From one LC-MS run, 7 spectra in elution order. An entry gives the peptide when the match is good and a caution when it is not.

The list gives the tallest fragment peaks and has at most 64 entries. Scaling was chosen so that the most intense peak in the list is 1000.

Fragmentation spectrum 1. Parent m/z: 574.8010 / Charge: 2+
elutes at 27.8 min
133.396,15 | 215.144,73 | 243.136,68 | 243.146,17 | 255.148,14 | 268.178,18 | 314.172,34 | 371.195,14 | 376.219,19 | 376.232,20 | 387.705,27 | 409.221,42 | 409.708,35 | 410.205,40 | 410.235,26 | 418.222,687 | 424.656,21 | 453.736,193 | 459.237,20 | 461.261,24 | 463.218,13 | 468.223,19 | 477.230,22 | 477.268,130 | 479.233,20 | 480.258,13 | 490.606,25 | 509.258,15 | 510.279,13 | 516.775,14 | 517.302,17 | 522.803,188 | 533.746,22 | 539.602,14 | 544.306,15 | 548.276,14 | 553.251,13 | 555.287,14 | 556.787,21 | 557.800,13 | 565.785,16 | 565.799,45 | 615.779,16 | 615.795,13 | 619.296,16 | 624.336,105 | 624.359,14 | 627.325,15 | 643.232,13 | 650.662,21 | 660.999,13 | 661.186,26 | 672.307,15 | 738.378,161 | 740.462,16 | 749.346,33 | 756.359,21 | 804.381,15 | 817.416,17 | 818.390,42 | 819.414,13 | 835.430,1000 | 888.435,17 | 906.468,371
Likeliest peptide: ELAPNFTQTK, probability 99%
Molecular formula: C51H81N13O17
Error: +0.1 ppm
Annotated peaks: 835.430 y7+ | 418.222 y7++ | 906.468 y8+ | 453.736 y8++ | 738.378 y6+ | 477.268 y4+ | 624.336 y5+ | 243.136 b2+ | 565.799 parent-H2O++ | 409.708 y7-NH3++ | 314.172 b3+ | 756.359 b7-NH3+ | 376.219 y3+ | 817.416 y7-H2O+ | 510.279 y9++

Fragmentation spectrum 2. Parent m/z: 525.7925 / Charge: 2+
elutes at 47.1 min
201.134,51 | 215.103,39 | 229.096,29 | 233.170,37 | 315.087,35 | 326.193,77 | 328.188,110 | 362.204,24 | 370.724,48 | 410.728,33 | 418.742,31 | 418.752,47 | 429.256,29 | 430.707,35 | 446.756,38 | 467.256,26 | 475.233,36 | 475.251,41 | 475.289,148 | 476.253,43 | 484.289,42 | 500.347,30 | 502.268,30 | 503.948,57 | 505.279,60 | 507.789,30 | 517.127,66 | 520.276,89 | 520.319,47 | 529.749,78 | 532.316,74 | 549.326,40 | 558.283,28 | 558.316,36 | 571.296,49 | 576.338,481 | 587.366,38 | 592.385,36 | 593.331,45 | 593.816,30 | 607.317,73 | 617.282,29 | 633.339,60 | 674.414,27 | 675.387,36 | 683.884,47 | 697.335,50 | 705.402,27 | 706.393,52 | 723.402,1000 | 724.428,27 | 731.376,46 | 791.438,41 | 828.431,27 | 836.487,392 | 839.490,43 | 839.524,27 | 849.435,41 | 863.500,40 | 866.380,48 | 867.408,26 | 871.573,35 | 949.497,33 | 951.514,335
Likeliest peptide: VDIFTGTLGK, probability 98%
Molecular formula: C48H79N11O15
Error: -5.0 ppm
Annotated peaks: 723.402 y7+ | 576.338 y6+ | 836.487 y8+ | 951.514 y9+ | 475.289 y5+ | 328.188 b3+ | 418.752 y8++ | 476.253 y9++ | 475.251 b4+ | 215.103 b2+ | 558.316 y6-H2O+ | 558.283 b5-H2O+ | 705.402 y7-H2O+ | 467.256 y9-H2O++ | 362.204 y7++

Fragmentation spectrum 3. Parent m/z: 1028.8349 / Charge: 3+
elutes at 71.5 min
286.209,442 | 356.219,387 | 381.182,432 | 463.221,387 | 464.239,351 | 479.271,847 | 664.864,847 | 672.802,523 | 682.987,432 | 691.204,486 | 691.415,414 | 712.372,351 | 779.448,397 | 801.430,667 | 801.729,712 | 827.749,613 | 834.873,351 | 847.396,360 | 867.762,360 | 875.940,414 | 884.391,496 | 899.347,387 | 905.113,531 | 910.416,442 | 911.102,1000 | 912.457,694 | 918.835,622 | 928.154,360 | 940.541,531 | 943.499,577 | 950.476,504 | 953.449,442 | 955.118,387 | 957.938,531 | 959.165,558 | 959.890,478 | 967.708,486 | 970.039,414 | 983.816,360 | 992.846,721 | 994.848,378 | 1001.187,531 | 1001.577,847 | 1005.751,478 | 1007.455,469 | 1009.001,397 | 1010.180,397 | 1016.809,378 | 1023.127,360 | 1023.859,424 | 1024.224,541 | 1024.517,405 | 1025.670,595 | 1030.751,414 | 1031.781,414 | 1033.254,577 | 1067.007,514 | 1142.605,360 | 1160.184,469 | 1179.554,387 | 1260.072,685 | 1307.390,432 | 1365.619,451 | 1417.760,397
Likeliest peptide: ILEPIYDVEVFVPSDKM[+15.9949]GDVM[+15.9949]SDLQGR, probability 60%
Annotated peaks: 1260.072 y22++ | 943.499 b8+ | 953.449 y25+++ | 1417.760 b12+ | 356.219 b3+

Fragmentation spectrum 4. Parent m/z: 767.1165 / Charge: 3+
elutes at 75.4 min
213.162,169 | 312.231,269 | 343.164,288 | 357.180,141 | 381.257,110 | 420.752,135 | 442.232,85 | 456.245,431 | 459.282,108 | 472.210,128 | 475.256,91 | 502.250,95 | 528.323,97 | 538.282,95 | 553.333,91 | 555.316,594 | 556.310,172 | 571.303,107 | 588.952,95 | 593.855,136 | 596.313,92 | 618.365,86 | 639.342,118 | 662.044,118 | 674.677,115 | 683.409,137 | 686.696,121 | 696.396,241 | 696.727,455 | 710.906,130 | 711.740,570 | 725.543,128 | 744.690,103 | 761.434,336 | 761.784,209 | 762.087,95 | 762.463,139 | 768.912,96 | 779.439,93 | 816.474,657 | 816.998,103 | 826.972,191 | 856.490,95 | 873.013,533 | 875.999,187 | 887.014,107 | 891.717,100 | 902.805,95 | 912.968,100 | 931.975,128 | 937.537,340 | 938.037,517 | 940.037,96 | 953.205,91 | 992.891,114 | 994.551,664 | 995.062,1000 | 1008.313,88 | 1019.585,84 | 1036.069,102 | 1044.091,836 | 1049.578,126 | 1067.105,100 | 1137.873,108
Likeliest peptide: VIVNEIVPAEVGYLNTIISKK, probability 90%
Molecular formula: C106H179N25O31
Error: +3.4 ppm
Annotated peaks: 1044.091 y19++ | 994.551 y18++ | 816.474 y15++ | 555.316 b5+ | 873.013 y16++ | 938.037 y17++ isotope | 696.727 y19+++ isotope | 456.245 internal IVNE | 937.537 y17++ | 761.434 parent-NH3+++ | 343.164 internal VNE | 312.231 b3+ | 696.396 y19+++ | 213.162 b2+ | 357.180 internal NEI | 538.282 b5-NH3+ | 618.365 y11++

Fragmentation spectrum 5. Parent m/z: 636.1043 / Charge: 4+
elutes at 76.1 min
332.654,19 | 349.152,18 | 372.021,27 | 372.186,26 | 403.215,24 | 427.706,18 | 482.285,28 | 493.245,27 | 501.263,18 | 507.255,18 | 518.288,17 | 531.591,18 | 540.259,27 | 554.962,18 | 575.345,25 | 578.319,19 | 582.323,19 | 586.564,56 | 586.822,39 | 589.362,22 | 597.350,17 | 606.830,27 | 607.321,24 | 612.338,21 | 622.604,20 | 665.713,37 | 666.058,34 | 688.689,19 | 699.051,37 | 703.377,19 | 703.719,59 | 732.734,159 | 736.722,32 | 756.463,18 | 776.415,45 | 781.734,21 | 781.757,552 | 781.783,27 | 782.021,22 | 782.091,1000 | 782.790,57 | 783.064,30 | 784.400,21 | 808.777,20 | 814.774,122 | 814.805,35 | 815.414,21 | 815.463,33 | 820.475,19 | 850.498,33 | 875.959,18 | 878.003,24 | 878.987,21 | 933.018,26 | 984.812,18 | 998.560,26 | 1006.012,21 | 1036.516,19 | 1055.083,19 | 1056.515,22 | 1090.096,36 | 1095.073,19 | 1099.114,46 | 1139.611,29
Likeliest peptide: VVFSNLQDKFAVTELFKEISVK, probability 90%
Molecular formula: C119H189N27O34
Error: -0.4 ppm
Annotated peaks: 782.091 y20+++ isotope | 781.757 y20+++ | 732.734 y19+++ | 814.774 y21+++ | 703.719 y18+++ | 665.713 y17+++ | 1090.096 y19-NH3++ | 850.498 y7+ | 1139.611 b20-H2O++ | 372.186 internal QDK | 933.018 y16-NH3++ | 575.345 y5+ | 1055.083 y18++ | 349.152 internal FSN | 597.350 y10++

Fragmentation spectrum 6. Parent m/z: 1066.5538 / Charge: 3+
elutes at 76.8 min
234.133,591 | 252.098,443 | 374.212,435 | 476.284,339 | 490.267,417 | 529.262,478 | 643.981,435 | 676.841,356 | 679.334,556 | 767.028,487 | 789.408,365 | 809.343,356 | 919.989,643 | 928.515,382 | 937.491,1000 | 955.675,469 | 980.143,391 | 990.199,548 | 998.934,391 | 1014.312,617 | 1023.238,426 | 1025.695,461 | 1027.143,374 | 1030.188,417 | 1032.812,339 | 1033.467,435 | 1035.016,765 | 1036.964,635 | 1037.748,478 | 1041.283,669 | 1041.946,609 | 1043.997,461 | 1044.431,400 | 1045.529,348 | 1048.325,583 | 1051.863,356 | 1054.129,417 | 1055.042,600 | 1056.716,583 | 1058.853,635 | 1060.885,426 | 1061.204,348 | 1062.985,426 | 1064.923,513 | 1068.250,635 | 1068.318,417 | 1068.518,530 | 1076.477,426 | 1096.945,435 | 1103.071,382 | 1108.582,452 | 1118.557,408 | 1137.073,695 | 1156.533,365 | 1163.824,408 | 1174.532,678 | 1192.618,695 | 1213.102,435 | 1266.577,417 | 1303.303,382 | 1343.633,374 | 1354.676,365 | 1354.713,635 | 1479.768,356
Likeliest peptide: IQFTPDLLPADVIGTM[+15.9949]IYSQKDEQFIAK, probability 25%; alternatively GPGAPWSQFRTYNVTYMGPTLRVAASTLR, probability 20%
Different peptides fit this precursor.
Annotated peaks (first sequence): 1354.713 y24++ | 1060.885 parent-NH3+++ | 490.267 b4+ | 928.515 b8+

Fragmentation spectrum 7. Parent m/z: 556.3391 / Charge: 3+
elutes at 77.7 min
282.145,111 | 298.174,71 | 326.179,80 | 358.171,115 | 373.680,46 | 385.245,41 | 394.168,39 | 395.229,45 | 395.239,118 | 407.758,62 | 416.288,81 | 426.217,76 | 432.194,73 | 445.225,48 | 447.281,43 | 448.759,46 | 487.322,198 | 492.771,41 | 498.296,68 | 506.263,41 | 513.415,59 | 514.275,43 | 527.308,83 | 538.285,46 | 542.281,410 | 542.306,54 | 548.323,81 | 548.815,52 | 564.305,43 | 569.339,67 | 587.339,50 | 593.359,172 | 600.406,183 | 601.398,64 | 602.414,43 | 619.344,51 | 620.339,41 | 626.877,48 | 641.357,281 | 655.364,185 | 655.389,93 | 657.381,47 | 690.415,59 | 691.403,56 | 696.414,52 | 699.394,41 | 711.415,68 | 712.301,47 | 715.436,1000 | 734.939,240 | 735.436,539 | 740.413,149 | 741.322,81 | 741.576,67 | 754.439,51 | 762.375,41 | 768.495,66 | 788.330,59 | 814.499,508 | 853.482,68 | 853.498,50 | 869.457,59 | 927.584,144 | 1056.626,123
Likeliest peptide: IVPTTVEIVDIAGLVK, probability 90%
Molecular formula: C77H135N17O23
Error: +2.3 ppm
Annotated peaks: 715.436 y7+ | 814.499 y8+ | 487.322 y5+ | 600.406 y6+ | 593.359 b6-H2O+ | 740.413 b7+ | 927.584 y9+ | 1056.626 y10+ | 416.288 y4+ | 298.174 internal VPT | 569.339 y11-H2O++ | 407.758 y8++ | 853.498 b8+

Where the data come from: Protease for the digest: trypsin. Note that the instrument was timsTOF Pro.